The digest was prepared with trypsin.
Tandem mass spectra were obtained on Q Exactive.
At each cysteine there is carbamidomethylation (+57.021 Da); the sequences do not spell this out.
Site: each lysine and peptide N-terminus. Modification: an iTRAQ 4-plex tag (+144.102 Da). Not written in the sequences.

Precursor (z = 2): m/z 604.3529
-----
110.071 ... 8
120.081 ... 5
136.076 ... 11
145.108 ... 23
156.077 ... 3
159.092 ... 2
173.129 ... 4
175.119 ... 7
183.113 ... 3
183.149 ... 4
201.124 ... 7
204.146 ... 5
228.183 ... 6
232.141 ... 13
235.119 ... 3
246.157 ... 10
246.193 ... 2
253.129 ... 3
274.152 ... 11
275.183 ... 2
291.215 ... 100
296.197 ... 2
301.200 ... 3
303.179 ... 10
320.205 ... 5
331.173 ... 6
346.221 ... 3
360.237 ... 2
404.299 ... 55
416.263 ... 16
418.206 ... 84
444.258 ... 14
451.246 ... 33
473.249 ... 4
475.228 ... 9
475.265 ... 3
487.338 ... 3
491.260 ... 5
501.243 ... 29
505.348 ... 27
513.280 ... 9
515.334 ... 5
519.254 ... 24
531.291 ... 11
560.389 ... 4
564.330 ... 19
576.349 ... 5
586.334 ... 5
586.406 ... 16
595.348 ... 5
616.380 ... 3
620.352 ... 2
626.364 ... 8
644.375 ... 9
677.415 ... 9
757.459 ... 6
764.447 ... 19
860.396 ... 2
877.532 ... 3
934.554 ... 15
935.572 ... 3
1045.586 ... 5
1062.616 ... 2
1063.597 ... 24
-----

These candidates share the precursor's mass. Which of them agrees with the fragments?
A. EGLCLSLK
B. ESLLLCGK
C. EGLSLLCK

Option C, EGLSLLCK.

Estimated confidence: firm
Peak identities: 291.22: y1 +K; 451.25: y2 +C; 564.33: y3 +L; 677.42: y4 +L; 764.45: y5 +S; 877.53: y6 +L; 934.55: y7 +G; 274.15: b1 +E; 331.17: b2 +G; 444.26: b3 +L; 531.29: b4 +S; 644.38: b5 +L; 757.46: b6 +L; 513.28: b4-H2O; 626.36: b5-H2O; 246.16: a1; 303.18: a2; 416.26: a3; 616.38: a5; 595.35: parent-H2O 2+; 173.13: internal-LS-CO; 183.11: internal-LS-H2O; 201.12: internal-LS; 145.11: whole tag